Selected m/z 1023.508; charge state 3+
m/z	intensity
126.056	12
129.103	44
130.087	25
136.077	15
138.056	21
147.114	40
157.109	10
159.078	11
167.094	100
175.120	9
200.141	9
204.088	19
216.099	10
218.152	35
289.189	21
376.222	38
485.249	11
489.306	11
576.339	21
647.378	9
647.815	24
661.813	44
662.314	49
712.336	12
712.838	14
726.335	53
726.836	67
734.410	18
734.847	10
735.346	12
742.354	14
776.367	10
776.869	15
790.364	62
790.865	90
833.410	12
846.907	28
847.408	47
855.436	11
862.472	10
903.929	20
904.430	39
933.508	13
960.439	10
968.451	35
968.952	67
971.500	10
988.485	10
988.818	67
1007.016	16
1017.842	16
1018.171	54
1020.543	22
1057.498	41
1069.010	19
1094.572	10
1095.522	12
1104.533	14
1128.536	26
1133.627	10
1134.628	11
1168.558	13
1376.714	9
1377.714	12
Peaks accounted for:
- y1, 147.11
- y2, 218.15
- y3, 289.19
- y4, 376.22
- y5, 489.31
- y6, 576.34
- y7, 647.38
- y8, 734.41
- y9, 862.47
- y10, 933.51
- y11, 1020.54
- y12, 1133.63
- y14, 1376.71
- b4, 485.25
- b6, 742.35
- b7, 855.44
- b9, 1057.50
- b10, 1128.54
- b11++, 661.81
- b12++, 726.34
- b13++, 790.36
- b14++, 846.91
- b15++, 903.93
- b16++, 968.45
- y1-H2O, 129.10
- y1-NH3, 130.09
- y2-H2O, 200.14
- b19-NH3++, 1095.52
- prec-NH3+++, 1017.84
- internal SA, 159.08
- internal QS, 216.10
- b11++ 13C, 662.31
- b12++ 13C, 726.84
- b13++ 13C, 790.87
- b14++ 13C, 847.41
- b15++ 13C, 904.43
- b16++ 13C, 968.95
- prec-NH3+++ 13C, 1018.17
- y12 13C, 1134.63
- y14 13C, 1377.71
Potential peptides:
#1 RQAEQELSDAH(cam)EQLNELSAQSASLSAAK - highly likely
Chemical formula: C125H206N40O50; Bond coverage: 22 of 27; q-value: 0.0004; Precursor neutral mass: 3067.502 Da

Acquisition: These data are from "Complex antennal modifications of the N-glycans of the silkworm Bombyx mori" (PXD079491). This sample is of Bombyx mori origin. Proteolysis: trypsin. Run on Q Exactive HF, fragmented with HCD.